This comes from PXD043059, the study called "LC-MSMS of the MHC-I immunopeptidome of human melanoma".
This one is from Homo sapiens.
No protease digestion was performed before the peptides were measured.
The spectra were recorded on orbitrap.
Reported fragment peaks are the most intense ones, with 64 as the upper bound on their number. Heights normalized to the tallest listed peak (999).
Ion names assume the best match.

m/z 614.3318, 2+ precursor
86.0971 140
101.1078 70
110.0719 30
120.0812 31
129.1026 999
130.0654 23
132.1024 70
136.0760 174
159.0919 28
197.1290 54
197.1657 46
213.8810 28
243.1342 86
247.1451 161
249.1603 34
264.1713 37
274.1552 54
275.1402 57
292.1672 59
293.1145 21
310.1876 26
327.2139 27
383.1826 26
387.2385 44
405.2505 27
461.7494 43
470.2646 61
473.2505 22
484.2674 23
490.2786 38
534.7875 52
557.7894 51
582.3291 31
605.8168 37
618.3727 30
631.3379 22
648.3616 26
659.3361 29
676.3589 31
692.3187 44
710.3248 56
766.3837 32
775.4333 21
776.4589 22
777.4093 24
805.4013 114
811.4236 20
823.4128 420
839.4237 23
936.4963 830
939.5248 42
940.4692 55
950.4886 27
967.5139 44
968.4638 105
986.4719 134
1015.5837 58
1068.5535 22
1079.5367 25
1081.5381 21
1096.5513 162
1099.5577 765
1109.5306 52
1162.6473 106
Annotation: L/I immonium at 86.0971; a1 at 101.1078; y1 at 132.1024; Y immonium at 136.0760; W immonium at 159.0919; y2-H2O at 243.1342; a2 at 264.1713; b2-H2O at 274.1552; b2-NH3 at 275.1402; b2 at 292.1672; int. YE at 293.1145; int. LGR at 327.2139; b3-H2O at 387.2385; b3 at 405.2505; b7(2+) at 484.2674; int. YLGR at 490.2786; parent-NH3(2+) at 605.8168; b5 at 618.3727; y5 at 766.3837; y6-H2O at 805.4013; y6 at 823.4128; y7 at 936.4963; a7 at 939.5248; b7-NH3 at 950.4886; b7 at 967.5139; b8-NH3 at 1079.5367; y8-H2O at 1081.5381; b8 at 1096.5513; y8 at 1099.5577
Top candidate: KYLGRWYEI, probability 0.99
Modified residues: none; Formula: C60H86N14O14; Monoisotopic mass: 1226.6448 Da; Intensity explained: 58%; Backbone bonds with an ion: 7 of 8; From protein: Apolipoprotein D (APOD, P05090); Protein positions: 41-49; Organism: Homo sapiens; Observed mass: 1226.649 Da; Order not fixed by the main ion series: W6-Y7